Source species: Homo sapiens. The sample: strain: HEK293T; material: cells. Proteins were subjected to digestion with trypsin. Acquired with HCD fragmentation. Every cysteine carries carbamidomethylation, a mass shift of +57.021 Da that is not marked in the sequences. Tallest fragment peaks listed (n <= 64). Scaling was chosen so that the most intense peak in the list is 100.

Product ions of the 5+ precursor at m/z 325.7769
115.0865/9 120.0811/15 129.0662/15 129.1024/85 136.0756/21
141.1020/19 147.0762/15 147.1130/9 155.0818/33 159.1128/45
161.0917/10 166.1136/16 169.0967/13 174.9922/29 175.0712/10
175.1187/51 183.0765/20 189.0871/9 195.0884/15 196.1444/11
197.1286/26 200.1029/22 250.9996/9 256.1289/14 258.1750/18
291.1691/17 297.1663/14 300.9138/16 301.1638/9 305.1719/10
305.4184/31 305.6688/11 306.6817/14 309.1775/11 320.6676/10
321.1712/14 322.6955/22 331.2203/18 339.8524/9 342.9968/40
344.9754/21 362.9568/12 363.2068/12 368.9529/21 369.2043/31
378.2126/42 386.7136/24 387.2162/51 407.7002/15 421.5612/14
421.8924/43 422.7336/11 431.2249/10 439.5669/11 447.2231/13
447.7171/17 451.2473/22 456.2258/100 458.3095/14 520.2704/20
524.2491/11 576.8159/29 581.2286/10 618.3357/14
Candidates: {"SSVAQIKPSSGHDRR": 0.99}
Modifications: none
Chemical formula: C66H113N25O23
Calculated mass: 1623.8441 Da
Protein's organism: Homo sapiens
Measured neutral mass: 1623.848 Da
Labelled peaks:
- y1, 175.1187
- y2, 331.2203
- y2^2, 166.1136
- y5^2, 320.6676
- y7^2, 407.7002
- y8^2, 456.2258
- y9^2, 520.2704
- y10^2, 576.8159
- y12^3, 451.2473
- b2, 175.0712
- y8-H2O^2, 447.2231
- y8-NH3^2, 447.7171
- b3-H2O, 256.1289
- a2, 147.0762
- internal-PSSGHD, 581.2286